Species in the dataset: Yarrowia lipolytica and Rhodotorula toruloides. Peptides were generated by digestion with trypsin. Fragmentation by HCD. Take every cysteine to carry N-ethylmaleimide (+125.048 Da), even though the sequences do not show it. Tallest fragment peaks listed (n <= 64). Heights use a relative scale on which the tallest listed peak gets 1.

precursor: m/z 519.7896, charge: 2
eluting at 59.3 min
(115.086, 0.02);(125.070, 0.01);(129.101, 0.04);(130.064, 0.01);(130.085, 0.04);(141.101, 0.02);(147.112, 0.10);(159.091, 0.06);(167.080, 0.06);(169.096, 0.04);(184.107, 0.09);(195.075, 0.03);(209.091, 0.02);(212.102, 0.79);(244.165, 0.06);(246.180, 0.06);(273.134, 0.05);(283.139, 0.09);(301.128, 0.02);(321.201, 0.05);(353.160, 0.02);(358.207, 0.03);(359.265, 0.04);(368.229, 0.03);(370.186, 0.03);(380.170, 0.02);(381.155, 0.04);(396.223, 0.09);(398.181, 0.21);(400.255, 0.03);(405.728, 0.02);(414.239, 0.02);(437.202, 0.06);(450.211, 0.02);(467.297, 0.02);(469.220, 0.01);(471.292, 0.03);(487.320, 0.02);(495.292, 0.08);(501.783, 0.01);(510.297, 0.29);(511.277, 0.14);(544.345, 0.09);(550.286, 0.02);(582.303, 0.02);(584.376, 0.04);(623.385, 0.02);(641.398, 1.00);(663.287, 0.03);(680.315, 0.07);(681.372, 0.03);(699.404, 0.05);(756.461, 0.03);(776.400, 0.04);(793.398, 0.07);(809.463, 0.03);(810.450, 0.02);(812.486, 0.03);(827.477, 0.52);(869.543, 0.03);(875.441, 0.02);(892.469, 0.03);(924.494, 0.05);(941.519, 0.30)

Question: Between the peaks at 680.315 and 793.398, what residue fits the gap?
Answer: The separation is 113.083, consistent with leucine or isoleucine (L/I) at residue mass 113.084.

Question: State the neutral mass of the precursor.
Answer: First m/z − 1.00728, then × 2: 1037.565 Da.

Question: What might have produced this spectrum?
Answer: PNWPGQIVK
Confidence in the match: near certain

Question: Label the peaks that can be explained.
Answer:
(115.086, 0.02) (n/a);(125.070, 0.01) (n/a);(129.101, 0.04) (y1-H2O);(130.064, 0.01) (n/a);(130.085, 0.04) (y1-NH3);(141.101, 0.02) (n/a);(147.112, 0.10) (y1);(159.091, 0.06) (immonium W);(167.080, 0.06) (n/a);(169.096, 0.04) (n/a);(184.107, 0.09) (a2);(195.075, 0.03) (b2-NH3);(209.091, 0.02) (n/a);(212.102, 0.79) (b2);(244.165, 0.06) (y4²⁺);(246.180, 0.06) (y2);(273.134, 0.05) (int NW-CO);(283.139, 0.09) (int PGQ);(301.128, 0.02) (int NW);(321.201, 0.05) (y6²⁺);(353.160, 0.02) (n/a);(358.207, 0.03) (n/a);(359.265, 0.04) (y3);(368.229, 0.03) (n/a);(370.186, 0.03) (a3);(380.170, 0.02) (b3-H2O);(381.155, 0.04) (b3-NH3);(396.223, 0.09) (int PGQI);(398.181, 0.21) (b3);(400.255, 0.03) (n/a);(405.728, 0.02) (y7-NH3²⁺);(414.239, 0.02) (y7²⁺);(437.202, 0.06) (n/a);(450.211, 0.02) (n/a);(467.297, 0.02) (n/a);(469.220, 0.01) (int WPGQ);(471.292, 0.03) (n/a);(487.320, 0.02) (y4);(495.292, 0.08) (int PGQIV);(501.783, 0.01) (n/a);(510.297, 0.29) (n/a);(511.277, 0.14) (p-NH3²⁺);(544.345, 0.09) (y5);(550.286, 0.02) (n/a);(582.303, 0.02) (n/a);(584.376, 0.04) (n/a);(623.385, 0.02) (n/a);(641.398, 1.00) (y6);(663.287, 0.03) (b6-NH3);(680.315, 0.07) (b6);(681.372, 0.03) (n/a);(699.404, 0.05) (n/a);(756.461, 0.03) (n/a);(776.400, 0.04) (n/a);(793.398, 0.07) (b7);(809.463, 0.03) (n/a);(810.450, 0.02) (y7-NH3);(812.486, 0.03) (n/a);(827.477, 0.52) (y7);(869.543, 0.03) (n/a);(875.441, 0.02) (b8-NH3);(892.469, 0.03) (b8);(924.494, 0.05) (y8-NH3);(941.519, 0.30) (y8)

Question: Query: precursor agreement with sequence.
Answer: From the calculated m/z, 519.7902, an error of -1.1 ppm follows.